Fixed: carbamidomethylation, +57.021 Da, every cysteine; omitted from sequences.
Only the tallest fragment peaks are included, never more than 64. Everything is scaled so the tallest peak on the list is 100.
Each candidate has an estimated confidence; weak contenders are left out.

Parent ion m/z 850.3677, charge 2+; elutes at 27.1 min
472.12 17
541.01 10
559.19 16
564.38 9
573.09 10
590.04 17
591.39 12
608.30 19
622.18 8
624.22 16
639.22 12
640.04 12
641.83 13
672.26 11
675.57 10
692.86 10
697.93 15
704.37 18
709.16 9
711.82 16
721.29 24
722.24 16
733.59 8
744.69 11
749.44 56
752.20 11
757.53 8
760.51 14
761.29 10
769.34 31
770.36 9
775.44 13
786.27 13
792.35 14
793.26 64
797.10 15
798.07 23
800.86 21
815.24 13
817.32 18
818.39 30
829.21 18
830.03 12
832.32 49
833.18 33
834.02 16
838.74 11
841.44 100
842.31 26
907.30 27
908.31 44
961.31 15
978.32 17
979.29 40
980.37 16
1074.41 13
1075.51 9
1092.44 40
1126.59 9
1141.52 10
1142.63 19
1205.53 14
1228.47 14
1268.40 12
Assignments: 472.12: y5 | 559.19: y6 | 608.30: b6 | 704.37: b7-NH3 | 721.29: b7 | 722.24: y7 | 769.34: b15^2+ | 792.35: b8 | 793.26: y8 | 841.44: precursor-H2O^2+ | 907.30: b9 | 908.31: y9 | 961.31: y10-H2O or b10-NH3 | 978.32: b10 | 979.29: y10 | 980.37: y10 M+1 | 1074.41: y11-H2O | 1075.51: y11-H2O M+1 | 1092.44: y11 | 1141.52: b11 | 1205.53: y12 | 1228.47: b12
Putative peptide: NGADHLLADAYSGHDGS, 99%
Modified residues: none; Elemental formula: C70H102N22O28; Calculated monoisotopic mass: 1698.7234 Da; Bonds covered: 9 of 16; Source protein: NMDA receptor synaptonuclear signaling and neuronal migration factor (NSMF, Q6X4W1); Position in protein: 42-58; Precursor neutral mass: 1698.721 Da; Peptide ends: one end was not made by the enzyme; Stretches of unproven order: N1-H5, G13-D15, G16-S17

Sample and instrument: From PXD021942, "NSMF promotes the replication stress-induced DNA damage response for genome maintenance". Sample organism: Homo sapiens. Sample conditions: strain: HEK293T; material: cell lysate; extract: FLAG-M2 immunoprecipitation, in-gel digest. Protease used: trypsin. Data were collected with CID fragmentation on Orbitrap Fusion Lumos. Fragment masses are of low resolution, good to about 0.5 m/z.